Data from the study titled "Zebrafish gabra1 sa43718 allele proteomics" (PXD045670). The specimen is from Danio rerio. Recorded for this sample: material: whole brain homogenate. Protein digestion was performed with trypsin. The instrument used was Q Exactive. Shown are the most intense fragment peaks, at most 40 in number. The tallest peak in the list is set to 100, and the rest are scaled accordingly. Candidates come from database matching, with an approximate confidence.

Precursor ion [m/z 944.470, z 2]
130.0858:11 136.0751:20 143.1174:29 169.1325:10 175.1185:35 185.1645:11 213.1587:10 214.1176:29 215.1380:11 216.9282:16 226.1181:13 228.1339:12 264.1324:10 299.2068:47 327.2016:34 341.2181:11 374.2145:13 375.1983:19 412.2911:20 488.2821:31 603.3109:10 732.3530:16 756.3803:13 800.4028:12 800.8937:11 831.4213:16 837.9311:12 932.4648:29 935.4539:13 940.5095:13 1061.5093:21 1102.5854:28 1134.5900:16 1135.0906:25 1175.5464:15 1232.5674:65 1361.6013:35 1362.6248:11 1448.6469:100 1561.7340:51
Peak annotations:
1448.6469 y_13
1232.5674 y_11
1561.7340 y_14
299.2068 a_4
175.1185 y_1
1361.6013 y_12
327.2016 b_4
488.2821 y_4
214.1176 b_3
932.4648 y_8
1061.5093 y_9
375.1983 y_3
732.3530 y_6
831.4213 y_7
1175.5464 y_10
935.4539 p-H2O 2+
603.3109 y_5
Proposed peptide: GVGIISEGNETVEDIAER
Posterior probability: 99%
Not ruled out: -
Molecular formula: C78H130N22O32 | Calculated monoisotopic mass: 1886.9222 Da | Matched intensity: 63% | Backbone bonds with an ion: 14 of 17 | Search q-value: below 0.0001 | Protein: Sodium/potassium-transporting ATPase subunit alpha (atp1a2a, Q9DGL5) | Location: 624-641 | Species: Danio rerio | Neutral mass: 1886.925 Da